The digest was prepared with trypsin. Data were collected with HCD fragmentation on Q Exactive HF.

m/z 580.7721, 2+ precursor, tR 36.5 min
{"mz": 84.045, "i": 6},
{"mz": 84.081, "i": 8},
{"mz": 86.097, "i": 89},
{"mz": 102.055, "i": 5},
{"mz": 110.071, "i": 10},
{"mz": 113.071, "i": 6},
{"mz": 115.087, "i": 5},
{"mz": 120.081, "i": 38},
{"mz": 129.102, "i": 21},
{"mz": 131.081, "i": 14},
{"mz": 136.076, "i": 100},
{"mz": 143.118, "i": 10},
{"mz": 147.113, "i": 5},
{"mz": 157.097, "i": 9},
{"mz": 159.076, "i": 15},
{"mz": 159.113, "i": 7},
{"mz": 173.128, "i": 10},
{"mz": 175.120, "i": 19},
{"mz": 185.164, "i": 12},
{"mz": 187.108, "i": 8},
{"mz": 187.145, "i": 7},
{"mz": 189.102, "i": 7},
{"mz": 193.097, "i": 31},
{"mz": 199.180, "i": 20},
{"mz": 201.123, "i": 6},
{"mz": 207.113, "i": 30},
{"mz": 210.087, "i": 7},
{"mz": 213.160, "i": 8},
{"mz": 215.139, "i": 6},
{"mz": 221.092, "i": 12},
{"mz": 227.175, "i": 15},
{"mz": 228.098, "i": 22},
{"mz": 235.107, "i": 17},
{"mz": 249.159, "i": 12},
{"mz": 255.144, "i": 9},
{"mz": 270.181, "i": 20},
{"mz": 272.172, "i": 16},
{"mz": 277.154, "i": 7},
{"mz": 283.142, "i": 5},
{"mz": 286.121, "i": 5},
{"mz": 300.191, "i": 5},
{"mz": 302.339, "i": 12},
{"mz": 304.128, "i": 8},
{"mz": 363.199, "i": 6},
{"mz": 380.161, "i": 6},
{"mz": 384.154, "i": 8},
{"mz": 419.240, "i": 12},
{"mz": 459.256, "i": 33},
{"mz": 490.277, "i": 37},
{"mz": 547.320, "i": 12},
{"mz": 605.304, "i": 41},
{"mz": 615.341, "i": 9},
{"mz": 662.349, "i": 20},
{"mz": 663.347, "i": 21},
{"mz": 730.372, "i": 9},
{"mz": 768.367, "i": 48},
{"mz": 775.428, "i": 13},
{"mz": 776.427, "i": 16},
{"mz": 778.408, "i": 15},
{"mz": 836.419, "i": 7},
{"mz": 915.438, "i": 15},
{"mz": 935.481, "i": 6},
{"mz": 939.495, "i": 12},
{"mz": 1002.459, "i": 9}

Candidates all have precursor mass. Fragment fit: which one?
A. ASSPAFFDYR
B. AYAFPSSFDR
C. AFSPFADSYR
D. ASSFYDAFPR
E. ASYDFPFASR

D

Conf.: 0.99
Matched peaks:
mz,ion
175.12,y1
272.17,y2
419.24,y3
490.28,y4
605.30,y5
768.37,y6
915.44,y7
1002.46,y8
159.08,b2
255.14,y2-NH3
228.10,b3-H2O
131.08,a2
120.08,F immonium
136.08,Y immonium